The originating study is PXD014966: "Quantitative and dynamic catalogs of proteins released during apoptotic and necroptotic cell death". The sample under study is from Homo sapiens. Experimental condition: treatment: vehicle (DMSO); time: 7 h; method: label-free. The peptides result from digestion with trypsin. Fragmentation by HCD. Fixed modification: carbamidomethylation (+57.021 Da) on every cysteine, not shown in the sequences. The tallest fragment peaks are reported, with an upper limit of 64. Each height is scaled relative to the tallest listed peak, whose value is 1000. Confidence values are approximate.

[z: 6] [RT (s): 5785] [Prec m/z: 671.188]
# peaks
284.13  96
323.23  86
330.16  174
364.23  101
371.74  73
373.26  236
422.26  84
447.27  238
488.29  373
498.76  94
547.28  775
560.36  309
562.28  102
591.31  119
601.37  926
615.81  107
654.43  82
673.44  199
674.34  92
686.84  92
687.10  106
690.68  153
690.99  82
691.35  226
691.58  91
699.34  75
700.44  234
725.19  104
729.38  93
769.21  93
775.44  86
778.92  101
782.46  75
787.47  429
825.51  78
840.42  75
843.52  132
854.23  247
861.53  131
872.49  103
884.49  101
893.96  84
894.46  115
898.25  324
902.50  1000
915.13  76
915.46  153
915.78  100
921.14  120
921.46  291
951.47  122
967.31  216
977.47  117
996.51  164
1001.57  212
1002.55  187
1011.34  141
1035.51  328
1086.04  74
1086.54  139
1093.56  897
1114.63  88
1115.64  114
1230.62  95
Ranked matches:
1. GVPVLHLISTPFPAVWHTPADTEVNLHPPTVHNLCR (prob. 90%)
Modifications: only the fixed ones
Elemental formula: C184H281N51O49S
Monoisotopic mass: 4021.0785 Da
Explained intensity: 37%
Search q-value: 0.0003
Explained peaks:
| m/z | ion |
|---|---|
| 284.13 | internal-PAD |
| 364.23 | internal-LHL |
| 447.27 | internal-PVLH |
| 498.76 | y8^2 |
| 547.28 | y9^2 |
| 560.36 | internal-PVLHL |
| 562.28 | y4 |
| 591.31 | internal-PAVWH |
| 615.81 | y10^2 |
| 673.44 | internal-PVLHLI |
| 690.68 | y18^3 |
| 699.34 | y5 |
| 729.38 | y12^2 |
| 778.92 | y13^2 |
| 893.96 | y15^2 |
| 894.46 | y15^2+i |
| 951.47 | y16^2 |
| 996.51 | y8 |
| 1035.51 | y18^2 |
| 1086.04 | y19^2 |
| 1086.54 | y19^2+i |
| 1093.56 | y9 |
| 1230.62 | y10 |